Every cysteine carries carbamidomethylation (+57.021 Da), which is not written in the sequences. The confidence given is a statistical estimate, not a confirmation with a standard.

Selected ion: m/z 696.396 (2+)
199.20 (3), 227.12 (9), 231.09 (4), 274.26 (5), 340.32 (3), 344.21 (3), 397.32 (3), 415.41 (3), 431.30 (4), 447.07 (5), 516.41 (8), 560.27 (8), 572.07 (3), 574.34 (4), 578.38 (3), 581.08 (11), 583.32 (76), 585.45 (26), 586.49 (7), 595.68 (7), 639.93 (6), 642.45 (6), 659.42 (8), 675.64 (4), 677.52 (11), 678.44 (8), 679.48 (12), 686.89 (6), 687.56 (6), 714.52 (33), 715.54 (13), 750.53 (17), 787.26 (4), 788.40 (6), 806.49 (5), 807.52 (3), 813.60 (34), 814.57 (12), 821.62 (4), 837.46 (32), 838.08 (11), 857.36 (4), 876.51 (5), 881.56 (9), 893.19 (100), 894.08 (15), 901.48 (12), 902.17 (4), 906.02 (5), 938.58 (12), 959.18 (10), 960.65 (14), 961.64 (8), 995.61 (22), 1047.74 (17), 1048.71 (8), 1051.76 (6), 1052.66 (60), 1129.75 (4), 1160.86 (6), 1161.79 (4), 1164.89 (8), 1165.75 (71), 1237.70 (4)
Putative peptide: IIIGGGMAYTFLK(+8.01) (99%)
Molecular formula: C60[13C]6H106N12[15N]2O16S; Monoisotopic mass: 1390.7774 Da; Matched intensity: 39%; Cleavages seen: 11 of 12; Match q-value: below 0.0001; From protein: Phosphoglycerate kinase (pgk, A6QF82); Protein positions: 220-232; Taxon: Staphylococcus aureus; Residues whose order the peaks leave open: F11-L12
Interpreted peaks:
199.20 3 a2
227.12 9 b2
231.09 4 n/a
274.26 5 n/a
340.32 3 b3
344.21 3 n/a
397.32 3 n/a
415.41 3 y3
431.30 4 n/a
447.07 5 n/a
516.41 8 y4
560.27 8 n/a
572.07 3 n/a
574.34 4 n/a
578.38 3 n/a
581.08 11 n/a
583.32 76 y11++
585.45 26 n/a
586.49 7 n/a
595.68 7 n/a
639.93 6 y12++
642.45 6 b7
659.42 8 n/a
675.64 4 n/a
677.52 11 n/a
678.44 8 n/a
679.48 12 y5
686.89 6 n/a
687.56 6 prec-H2O++
714.52 33 n/a
715.54 13 n/a
750.53 17 y6
787.26 4 n/a
788.40 6 n/a
806.49 5 n/a
807.52 3 n/a
813.60 34 n/a
814.57 12 n/a
821.62 4 n/a
837.46 32 n/a
838.08 11 n/a
857.36 4 n/a
876.51 5 b9
881.56 9 y7
893.19 100 n/a
894.08 15 n/a
901.48 12 n/a
902.17 4 n/a
906.02 5 n/a
938.58 12 y8
959.18 10 n/a
960.65 14 n/a
961.64 8 n/a
995.61 22 y9
1047.74 17 n/a
1048.71 8 n/a
1051.76 6 n/a
1052.66 60 y10
1129.75 4 n/a
1160.86 6 n/a
1161.79 4 n/a
1164.89 8 n/a
1165.75 71 y11
1237.70 4 b12

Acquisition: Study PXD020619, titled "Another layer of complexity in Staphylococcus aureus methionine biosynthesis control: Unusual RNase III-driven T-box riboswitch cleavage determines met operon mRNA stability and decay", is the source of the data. Sampled organism(s): Staphylococcus aureus subsp. aureus str. Newman. Peptides were generated by digestion with trypsin. Fragmentation: CID. MS2 resolution: low (0.5 m/z tolerance).